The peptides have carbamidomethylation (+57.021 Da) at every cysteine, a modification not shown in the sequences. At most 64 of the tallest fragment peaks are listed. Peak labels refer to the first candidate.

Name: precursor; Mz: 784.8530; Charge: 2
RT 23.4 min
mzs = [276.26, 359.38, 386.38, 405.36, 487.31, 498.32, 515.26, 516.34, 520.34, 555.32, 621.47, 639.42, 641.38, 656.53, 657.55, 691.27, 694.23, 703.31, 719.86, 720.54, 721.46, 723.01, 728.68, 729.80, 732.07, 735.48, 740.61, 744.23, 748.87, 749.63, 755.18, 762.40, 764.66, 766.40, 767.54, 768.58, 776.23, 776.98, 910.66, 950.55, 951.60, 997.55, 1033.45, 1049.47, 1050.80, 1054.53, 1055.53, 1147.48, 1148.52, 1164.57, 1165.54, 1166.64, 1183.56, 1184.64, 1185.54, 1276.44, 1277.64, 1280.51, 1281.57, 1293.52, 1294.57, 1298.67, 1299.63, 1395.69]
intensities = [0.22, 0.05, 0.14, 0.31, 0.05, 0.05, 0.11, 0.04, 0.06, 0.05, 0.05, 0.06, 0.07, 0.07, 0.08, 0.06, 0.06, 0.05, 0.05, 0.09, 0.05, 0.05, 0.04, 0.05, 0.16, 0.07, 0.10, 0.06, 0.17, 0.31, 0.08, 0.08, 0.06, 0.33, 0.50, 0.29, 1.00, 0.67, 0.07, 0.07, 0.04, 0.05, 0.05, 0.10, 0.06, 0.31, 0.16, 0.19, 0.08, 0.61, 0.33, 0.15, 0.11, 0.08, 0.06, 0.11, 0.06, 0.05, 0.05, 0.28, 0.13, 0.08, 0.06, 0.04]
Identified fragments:
276.26 y(2)+
386.38 b(3)+
405.36 y(3)+
487.31 a(4)+
498.32 b(4)-NH3+
515.26 b(4)+
516.34 b(4)+ iso1
520.34 y(4)+
555.32 b(5)-NH3+
641.38 b(6)-H2O+
776.23 parent-H2O++
950.55 b(8)+
951.60 b(8)+ iso1
997.55 y(8)+
1049.47 b(9)+
1054.53 y(9)+
1055.53 y(9)+ iso1
1147.48 b(10)-NH3+
1148.52 b(10)-NH3+ iso1
1164.57 b(10)+
1165.54 b(10)+ iso1
1183.56 y(10)+
1184.64 y(10)+ iso1
1280.51 y(11)-H2O+
1281.57 y(11)-NH3+
1293.52 b(11)+
1294.57 b(11)+ iso1
1298.67 y(11)+
1299.63 y(11)+ iso1
Candidate sequences: {"NRDEGSYQVDETR": "almost certain, 99%"}
Mods: none; Precursor mass error: +3.3 ppm; Bond coverage: 8 of 12; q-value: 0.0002; Measured neutral mass: 1567.691 Da; Order not fixed by the main ion series: N1-R2, S6-Q8, T12-R13

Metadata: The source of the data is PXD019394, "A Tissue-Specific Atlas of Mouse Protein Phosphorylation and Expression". organism=Mus musculus. Conditions of this sample: run type: fraction series; material: brain; extract: whole proteome, in-gel tryptic digest; fraction: 3. The sample was digested using trypsin. Acquired on LTQ Orbitrap with CID. Fragment masses are of low resolution, good to about 0.5 m/z.